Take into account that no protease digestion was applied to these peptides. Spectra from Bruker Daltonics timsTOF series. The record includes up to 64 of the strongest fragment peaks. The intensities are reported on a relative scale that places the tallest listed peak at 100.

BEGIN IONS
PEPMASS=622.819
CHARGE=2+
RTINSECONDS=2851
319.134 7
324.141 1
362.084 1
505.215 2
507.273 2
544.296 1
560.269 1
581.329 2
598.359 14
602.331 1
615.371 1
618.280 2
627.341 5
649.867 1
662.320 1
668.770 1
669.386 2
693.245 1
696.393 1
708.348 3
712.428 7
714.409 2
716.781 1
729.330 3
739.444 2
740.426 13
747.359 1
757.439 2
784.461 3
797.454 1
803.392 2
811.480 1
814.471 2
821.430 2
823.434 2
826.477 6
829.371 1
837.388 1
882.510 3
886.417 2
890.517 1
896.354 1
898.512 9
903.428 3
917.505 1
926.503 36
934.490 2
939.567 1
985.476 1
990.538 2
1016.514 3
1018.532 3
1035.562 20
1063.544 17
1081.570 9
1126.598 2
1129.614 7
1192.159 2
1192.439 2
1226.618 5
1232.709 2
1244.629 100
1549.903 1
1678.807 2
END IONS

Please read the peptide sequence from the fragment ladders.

The precursor appears at m/z 622.819 with charge 2+; its neutral mass is 1243.623 Da.

y ladder, starting at 19.018 for water plus a proton, read from the C-terminus:
y2 319.134: +300.116 = a gap that may be H + Y, or N + W (this step gives no order)
y3 505.215: +186.081 = W
y4 618.280: +113.065 = L/I
y6 903.428: +285.148 = a gap that may be E + R, or V + W (this step gives no order)
y7 1016.514: +113.086 = L/I
y8 1129.614: +113.100 = L/I
Final y -> MH+: 115.02 = D

The b ions, taken from the N-terminus, build up from a proton (1.007):
b? 627.341: +626.334 = unidentified residues
b? 740.426: +113.085 = L/I
b? 926.503: +186.077 = W
b? 1063.544: +137.041 = H
The whole peptide (MH+ - H2O) lies 163.08 above the last b ion, matching Y

Partial sequence: DLL{285.148}LWHY. Leu and Ile weigh the same, so both are written L.

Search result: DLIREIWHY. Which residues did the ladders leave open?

The gap of 285.148 is RE, calculated 285.144.
The peptide's calculated mass is 1243.635 Da.

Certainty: 99%
Peak assignments: [(319.134, "y2"), (505.215, "y3"), (618.280, "y4"), (627.341, "b5"), (712.428, "a6"), (729.330, "y5-H2O"), (740.426, "b6"), (747.359, "y5"), (886.417, "y6-NH3"), (898.512, "a7"), (903.428, "y6"), (926.503, "b7"), (1016.514, "y7"), (1035.562, "a8"), (1063.544, "b8"), (1129.614, "y8"), (1244.629, "prec")]